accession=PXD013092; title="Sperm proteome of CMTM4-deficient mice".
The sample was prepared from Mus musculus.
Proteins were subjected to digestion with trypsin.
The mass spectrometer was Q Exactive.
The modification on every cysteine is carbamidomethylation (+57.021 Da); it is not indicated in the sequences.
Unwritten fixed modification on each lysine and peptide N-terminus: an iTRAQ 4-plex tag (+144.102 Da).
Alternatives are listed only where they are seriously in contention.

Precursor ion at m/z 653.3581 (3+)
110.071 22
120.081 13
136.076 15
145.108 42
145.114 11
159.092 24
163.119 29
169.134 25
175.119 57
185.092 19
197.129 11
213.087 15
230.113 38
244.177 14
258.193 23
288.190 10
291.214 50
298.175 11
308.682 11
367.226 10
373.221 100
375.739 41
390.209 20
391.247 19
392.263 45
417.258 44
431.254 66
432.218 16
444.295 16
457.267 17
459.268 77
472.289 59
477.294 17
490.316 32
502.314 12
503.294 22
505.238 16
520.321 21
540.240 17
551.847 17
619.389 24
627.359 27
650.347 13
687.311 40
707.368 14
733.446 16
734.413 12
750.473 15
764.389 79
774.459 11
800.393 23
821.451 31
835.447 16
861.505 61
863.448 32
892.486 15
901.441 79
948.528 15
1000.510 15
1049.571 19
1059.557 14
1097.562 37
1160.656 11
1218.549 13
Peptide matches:
1. KSATGQPVTIFYSDR, probability 0.99
PTMs: only the fixed ones
Chemical formula: C82[13C]6H140N22[15N]2O26
Precursor mass error: +0.6 ppm
Share of listed intensity explained: 32%
Cleavages seen: 9 of 14
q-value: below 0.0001
Organism: Mus musculus
Observed mass: 1957.052 Da
Annotation:
| m/z | ion |
|---|---|
| 120.08 | imm. F |
| 136.08 | imm. Y |
| 145.11 | intact tag |
| 175.12 | y1 |
| 230.11 | internal ATG |
| 288.19 | b3++ |
| 298.18 | internal PVT |
| 367.23 | b5++ |
| 431.25 | b6++ |
| 540.24 | y4 |
| 687.31 | y5 |
| 733.45 | b5 |
| 800.39 | y6 |
| 861.51 | b6 |
| 892.49 | b14++ |
| 901.44 | y7 |
| 1000.51 | y8 |
| 1097.56 | y9 |